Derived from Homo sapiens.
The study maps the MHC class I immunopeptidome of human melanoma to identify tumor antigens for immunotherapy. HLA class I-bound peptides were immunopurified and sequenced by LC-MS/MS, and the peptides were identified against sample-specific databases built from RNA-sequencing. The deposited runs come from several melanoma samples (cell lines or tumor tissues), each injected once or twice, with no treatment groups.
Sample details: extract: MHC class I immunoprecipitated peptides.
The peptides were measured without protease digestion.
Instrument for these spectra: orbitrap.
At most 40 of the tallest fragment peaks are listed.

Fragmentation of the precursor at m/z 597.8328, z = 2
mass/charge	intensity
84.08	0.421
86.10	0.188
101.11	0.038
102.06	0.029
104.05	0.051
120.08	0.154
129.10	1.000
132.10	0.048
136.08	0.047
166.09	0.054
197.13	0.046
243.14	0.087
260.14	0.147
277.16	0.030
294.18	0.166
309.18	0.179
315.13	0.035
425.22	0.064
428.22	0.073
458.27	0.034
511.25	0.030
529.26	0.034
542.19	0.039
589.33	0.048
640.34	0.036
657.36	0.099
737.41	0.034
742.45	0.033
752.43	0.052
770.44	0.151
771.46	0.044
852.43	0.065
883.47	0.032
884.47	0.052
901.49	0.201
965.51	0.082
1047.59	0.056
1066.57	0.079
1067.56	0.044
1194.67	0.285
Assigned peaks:
166.09,y1 +F
294.18,y2 +K
425.22,y3 +M
737.41,y6 +QAI
852.43,y7 +D
965.51,y8 +L
1066.57,y9 +T
458.27,b4
657.36,b6 +QA
770.44,b7 +I
901.49,b8 +M
277.16,y2-17
640.34,b6-17
752.43,b7-18
883.47,b8-18
884.47,b8-17
101.11,a1
742.45,a7
589.33,precursor-17^2+
1194.67,precursor
315.13,DQA internal
428.22,LDQA internal
84.08,imm(K-17)
86.10,imm(L/I)
104.05,imm(M)
120.08,imm(F)
Assignment: KTLDQAIMKF
Estimated probability: 99%
Also possible: none in contention
PTMs: none
Precursor mass error: +2.7 ppm
Cleavages seen: 8 of 9
Protein: DNA repair protein RAD50 (RAD50, Q92878)
Observed mass: 1193.651 Da
Residues the ladder does not order: Q5-A6